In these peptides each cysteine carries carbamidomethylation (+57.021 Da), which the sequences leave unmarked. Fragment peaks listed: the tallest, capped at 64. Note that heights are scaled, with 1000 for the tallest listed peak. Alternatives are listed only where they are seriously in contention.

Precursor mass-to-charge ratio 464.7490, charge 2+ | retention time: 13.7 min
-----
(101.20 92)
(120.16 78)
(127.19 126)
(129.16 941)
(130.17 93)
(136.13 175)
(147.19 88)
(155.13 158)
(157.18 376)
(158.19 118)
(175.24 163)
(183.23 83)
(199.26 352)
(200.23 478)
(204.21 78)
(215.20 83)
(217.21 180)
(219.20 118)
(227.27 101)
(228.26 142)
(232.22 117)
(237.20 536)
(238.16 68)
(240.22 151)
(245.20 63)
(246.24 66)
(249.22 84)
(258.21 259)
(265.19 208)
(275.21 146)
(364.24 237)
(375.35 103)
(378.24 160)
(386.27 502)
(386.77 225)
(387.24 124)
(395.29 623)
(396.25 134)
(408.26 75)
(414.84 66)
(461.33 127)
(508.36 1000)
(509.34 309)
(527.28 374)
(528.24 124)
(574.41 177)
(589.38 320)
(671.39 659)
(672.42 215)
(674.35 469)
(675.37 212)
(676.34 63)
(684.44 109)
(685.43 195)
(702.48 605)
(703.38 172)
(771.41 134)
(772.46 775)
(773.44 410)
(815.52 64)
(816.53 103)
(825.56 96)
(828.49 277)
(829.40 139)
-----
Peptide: GVTYIYGR
Estimated probability: 0.99
Close rivals: n/a
Modifications: none; Chemical formula: C43H65N11O12; Calculated monoisotopic mass: 927.4814 Da; Precursor error: +2.2 ppm; Explained intensity: 45%; Bond coverage: 6 of 7; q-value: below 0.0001; Protein: Vinylacetyl-CoA Delta-isomerase (Nmar_0207, A9A1Y2); Location: 229-236; Taxon: Nitrosopumilus maritimus; Precursor neutral mass: 927.483 Da
Annotated peaks:
m/z 508.36: y4
m/z 129.16: a2
m/z 772.46: y6
m/z 671.39: y5
m/z 395.29: y3
m/z 773.44: y6 isotope
m/z 157.18: b2
m/z 509.34: y4 isotope
m/z 258.21: b3
m/z 386.77: y6^2
m/z 672.42: y5 isotope
m/z 136.13: immonium Y
m/z 175.24: y1
m/z 378.24: y3-NH3
m/z 240.22: b3-H2O
m/z 396.25: y3 isotope
m/z 232.22: y2
m/z 215.20: y2-NH3

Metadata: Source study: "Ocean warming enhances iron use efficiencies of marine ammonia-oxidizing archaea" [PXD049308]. organism=Nitrosopumilus maritimus SCM1. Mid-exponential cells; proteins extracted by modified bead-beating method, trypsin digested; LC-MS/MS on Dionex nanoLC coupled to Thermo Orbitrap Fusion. Recorded for this sample: strain: SCM1; material: whole cells; medium: trace metal clean medium with 1 mM ammonia. The digest was prepared with trypsin. The data come from Orbitrap Fusion. Low-resolution MS/MS; allow 0.5 m/z on fragment masses.